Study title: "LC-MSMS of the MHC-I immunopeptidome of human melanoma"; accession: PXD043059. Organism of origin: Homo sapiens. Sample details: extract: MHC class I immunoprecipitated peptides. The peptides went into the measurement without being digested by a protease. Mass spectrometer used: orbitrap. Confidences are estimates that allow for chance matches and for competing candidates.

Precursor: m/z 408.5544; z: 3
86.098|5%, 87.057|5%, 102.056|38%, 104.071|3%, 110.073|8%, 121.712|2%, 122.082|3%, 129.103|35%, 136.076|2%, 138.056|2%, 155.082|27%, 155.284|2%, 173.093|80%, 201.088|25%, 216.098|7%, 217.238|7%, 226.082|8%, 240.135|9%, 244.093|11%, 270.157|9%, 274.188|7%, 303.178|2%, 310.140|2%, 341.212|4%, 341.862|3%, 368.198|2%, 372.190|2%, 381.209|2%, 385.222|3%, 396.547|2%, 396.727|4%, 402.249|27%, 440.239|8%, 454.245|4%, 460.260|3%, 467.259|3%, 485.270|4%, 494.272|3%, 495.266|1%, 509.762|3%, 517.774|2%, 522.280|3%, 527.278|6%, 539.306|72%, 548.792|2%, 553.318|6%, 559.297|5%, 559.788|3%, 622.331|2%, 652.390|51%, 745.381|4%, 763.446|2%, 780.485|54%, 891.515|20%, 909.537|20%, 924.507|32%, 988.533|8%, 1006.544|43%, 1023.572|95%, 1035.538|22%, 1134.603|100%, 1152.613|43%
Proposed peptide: AENEKLHQRV
ID confidence: confident
Elemental formula: C51H86N18O17; Theoretical neutral mass: 1222.6418 Da; Mass error: -0.4 ppm; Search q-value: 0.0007; Protein match: CCAAT/enhancer-binding protein delta (CEBPD, P49716); Measured neutral mass: 1222.641 Da; Order not shown by the fragments: R9-V10
Assignments:
86.098  L/I immonium
87.057  N immonium
102.056  E immonium
110.073  H immonium
173.093  a2
201.088  b2
216.098  internal EN-CO
226.082  internal EN-H2O
244.093  internal EN
270.157  y4++
274.188  y2
341.862  y8+++
372.190  internal NEK
385.222  y3-NH3
402.249  y3
485.270  internal NEKL
522.280  y4-NH3
539.306  y4
652.390  y5
780.485  y6
891.515  y7-H2O
909.537  y7
1006.544  y8-NH3
1023.572  y8
1134.603  y9-H2O
1152.613  y9